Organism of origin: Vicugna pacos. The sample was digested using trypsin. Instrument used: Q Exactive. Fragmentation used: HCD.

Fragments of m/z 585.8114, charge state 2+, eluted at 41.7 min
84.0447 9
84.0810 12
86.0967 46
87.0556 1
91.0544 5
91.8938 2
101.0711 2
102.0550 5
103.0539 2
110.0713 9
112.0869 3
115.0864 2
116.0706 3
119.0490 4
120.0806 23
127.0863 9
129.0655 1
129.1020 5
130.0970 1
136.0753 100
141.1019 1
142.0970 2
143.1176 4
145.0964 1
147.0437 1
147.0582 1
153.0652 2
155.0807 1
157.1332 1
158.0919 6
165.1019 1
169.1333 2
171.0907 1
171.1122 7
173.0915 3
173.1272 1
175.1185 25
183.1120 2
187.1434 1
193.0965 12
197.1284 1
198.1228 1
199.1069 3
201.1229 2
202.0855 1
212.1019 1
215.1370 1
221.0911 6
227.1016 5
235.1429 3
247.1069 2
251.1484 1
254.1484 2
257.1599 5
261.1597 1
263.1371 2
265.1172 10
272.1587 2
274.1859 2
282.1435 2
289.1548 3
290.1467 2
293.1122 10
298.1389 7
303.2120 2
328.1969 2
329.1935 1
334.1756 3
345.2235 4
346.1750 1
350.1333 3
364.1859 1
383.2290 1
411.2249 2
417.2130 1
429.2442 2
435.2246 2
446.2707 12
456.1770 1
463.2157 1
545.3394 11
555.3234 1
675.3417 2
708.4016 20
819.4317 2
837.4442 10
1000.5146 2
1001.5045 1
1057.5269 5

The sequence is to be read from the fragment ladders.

The precursor sits at m/z 585.8114 with charge 2+, so the neutral mass is 1169.608 Da.

y series from the C-terminal end, starting value H2O + H+ (19.018):
y1 175.1185: +156.1007 = R
y2 274.1859: +99.0674 = V
y3 345.2235: +71.0376 = A
y4 446.2707: +101.0472 = T
y5 545.3394: +99.0687 = V
y6 708.4016: +163.0622 = Y
y7 837.4442: +129.0426 = E
y8 1000.5146: +163.0704 = Y
y9 1057.5269: +57.0123 = G
The gap from the last y ion to the whole peptide (MH+) is 113.09, which corresponds to L/I

b ions, from the N-terminus, starting at a proton (1.007):
b2 171.1122: +170.1049 = possibly A + V, or G + L/I
b3 334.1756: +163.0634 = Y
b4 463.2157: +129.0401 = E

The peptide comes out as LGYEYVTAVR, calculated mass 1169.608 Da. Caveat: nothing in these steps tells L from I.

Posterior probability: 99%
Peak assignments:
- 84.04: E-H2O immonium
- 86.10: L/I immonium
- 102.06: E immonium
- 112.09: R-NH3 immonium
- 136.08: Y immonium
- 143.12: a2
- 145.10: internal-TA-CO
- 155.08: internal-TA-H2O
- 158.09: y1-NH3
- 171.11: b2
- 173.09: internal-TA
- 173.13: internal-VT-CO
- 175.12: y1
- 183.11: internal-VT-H2O
- 193.10: internal-GY-CO
- 201.12: internal-VT
- 221.09: internal-GY
- 235.14: internal-YV-CO
- 254.15: internal-VTA-H2O
- 257.16: y2-NH3
- 263.14: internal-YV
- 265.12: internal-YE-CO
- 272.16: internal-VTA
- 274.19: y2
- 293.11: internal-YE
- 328.20: y3-NH3
- 334.18: b3
- 345.22: y3
- 346.18: internal-YVT-H2O
- 350.13: internal-GYE
- 364.19: internal-YVT
- 429.24: y4-NH3
- 435.22: a4
- 446.27: y4
- 456.18: internal-YEY
- 463.22: b4
- 545.34: y5
- 708.40: y6
- 819.43: y7-H2O
- 837.44: y7
- 1000.51: y8
- 1057.53: y9